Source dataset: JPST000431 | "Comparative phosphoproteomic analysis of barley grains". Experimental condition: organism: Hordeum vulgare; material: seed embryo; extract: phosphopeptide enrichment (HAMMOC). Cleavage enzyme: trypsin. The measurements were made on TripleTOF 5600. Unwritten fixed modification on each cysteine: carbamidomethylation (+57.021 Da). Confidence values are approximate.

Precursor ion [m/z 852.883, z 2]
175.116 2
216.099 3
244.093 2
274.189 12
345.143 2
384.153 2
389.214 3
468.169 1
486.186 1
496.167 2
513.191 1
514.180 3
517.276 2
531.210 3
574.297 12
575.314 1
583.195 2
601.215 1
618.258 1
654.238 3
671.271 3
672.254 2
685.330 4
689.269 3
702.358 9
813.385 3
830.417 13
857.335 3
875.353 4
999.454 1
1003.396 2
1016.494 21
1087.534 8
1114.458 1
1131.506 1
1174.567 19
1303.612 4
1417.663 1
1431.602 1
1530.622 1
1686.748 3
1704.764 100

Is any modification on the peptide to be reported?
No, there is none to report.

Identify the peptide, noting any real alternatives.
GETNESAWQQGQDVR [confident]

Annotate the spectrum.
175.116 [y1+] | 216.099 [int. TN] | 244.093 [int. NE] | 274.189 [y2+] | 345.143 [int. ETN] | 384.153 [b4-H2O+] | 389.214 [y3+] | 513.191 [b5-H2O+] | 514.180 [b5-NH3+] | 517.276 [y4+] | 531.210 [b5+] | 574.297 [y5+] | 601.215 [b6-NH3+] | 671.271 [b7-H2O+] | 672.254 [b7-NH3+] | 685.330 [y6-NH3+] | 689.269 [b7+] | 702.358 [y6+] | 813.385 [y7-NH3+] | 830.417 [y7+] | 857.335 [b8-H2O+] | 875.353 [b8+] | 999.454 [y8-NH3+] | 1003.396 [b9+] | 1016.494 [y8+] | 1087.534 [y9+] | 1114.458 [b10-NH3+] | 1174.567 [y10+] | 1303.612 [y11+] | 1417.663 [y12+] | 1431.602 [b13+] | 1530.622 [b14+] | 1704.764 [parent+]

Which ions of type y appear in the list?
y1, y2, y3, y4, y5, y6, y7, y8, y9, y10, y11 and y12.

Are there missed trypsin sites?
Zero.

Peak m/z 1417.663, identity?
The identity of the m/z 1417.663 peak is y12+: the last 12 residues (NESAWQQGQDVR), charge 1+.

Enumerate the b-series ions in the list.
b5, b7, b8, b9, b13 and b14.